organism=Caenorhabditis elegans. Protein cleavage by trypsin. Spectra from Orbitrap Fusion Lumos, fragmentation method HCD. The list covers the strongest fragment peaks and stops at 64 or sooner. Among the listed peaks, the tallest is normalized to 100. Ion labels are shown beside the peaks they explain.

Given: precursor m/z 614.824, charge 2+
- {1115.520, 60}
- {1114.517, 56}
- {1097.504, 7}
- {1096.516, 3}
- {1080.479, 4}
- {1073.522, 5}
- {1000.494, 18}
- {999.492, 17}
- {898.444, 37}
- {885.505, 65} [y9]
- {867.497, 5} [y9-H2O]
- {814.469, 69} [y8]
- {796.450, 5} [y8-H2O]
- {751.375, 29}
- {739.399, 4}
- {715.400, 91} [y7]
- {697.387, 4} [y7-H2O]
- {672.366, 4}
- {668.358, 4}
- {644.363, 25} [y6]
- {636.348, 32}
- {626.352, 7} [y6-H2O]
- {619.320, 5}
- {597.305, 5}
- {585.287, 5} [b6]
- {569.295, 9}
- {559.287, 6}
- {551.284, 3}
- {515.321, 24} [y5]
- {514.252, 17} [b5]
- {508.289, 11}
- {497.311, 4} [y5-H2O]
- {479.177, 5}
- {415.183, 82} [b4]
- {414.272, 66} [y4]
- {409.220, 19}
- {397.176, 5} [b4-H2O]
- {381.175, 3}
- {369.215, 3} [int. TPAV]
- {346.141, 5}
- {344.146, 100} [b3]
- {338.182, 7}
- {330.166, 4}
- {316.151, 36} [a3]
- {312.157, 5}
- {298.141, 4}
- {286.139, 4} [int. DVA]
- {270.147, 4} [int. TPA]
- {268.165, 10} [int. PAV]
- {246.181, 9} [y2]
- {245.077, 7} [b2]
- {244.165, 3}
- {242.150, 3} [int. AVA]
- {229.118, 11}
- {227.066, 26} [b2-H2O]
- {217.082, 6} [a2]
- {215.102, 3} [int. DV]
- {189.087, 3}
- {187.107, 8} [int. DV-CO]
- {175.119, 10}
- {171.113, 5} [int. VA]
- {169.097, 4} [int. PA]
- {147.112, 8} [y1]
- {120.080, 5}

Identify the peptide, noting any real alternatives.
[Acetyl]-SDVAVAETPAVK (99%)

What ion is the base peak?
At m/z 344.146 the ion is b3, which denotes the first 3 residues (SDV), charge 1+.

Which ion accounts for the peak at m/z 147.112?
The identity of the m/z 147.112 peak is y1: the last residue (K), charge 1+.